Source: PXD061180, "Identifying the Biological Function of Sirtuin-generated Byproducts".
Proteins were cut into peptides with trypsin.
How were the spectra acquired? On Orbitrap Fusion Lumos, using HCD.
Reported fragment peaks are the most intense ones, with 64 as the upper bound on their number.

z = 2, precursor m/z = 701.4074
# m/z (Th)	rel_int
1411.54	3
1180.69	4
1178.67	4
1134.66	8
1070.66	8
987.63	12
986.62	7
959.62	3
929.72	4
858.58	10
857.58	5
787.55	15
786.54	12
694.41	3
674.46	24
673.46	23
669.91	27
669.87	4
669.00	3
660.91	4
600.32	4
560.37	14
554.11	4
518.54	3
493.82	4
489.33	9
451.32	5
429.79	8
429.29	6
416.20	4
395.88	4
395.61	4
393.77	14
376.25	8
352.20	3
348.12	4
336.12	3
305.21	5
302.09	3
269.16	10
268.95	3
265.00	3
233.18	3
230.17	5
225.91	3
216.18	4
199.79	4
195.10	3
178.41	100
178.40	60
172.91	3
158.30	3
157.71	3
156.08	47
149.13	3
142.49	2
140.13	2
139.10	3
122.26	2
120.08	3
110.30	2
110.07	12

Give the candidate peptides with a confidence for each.
1. (+304.21)-AIALIAEM(+15.99)IH, 99%

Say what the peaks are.
110.07 Imm-H | 156.08 y1 | 269.16 y2 | 305.21 intact tag | 348.12 internal-AEM(+15.99) | 352.20 y3-CH4SO | 376.25 b1 | 416.20 y3 | 489.33 b2 | 560.37 b3 | 673.46 b4 | 786.54 b5 | 857.58 b6 | 986.62 b7

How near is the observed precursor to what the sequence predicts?
The expected m/z is 701.4084, making the error -1.4 ppm.

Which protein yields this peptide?
All trans-polyprenyl-diphosphate synthase PDSS1 (PDSS1, Q5T2R2), residues 164 to 173.

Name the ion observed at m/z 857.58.
The identity of the m/z 857.58 peak is b6: the first 6 residues (AIALIA), charge 1+.

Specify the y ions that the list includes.
y1, y2 and y3.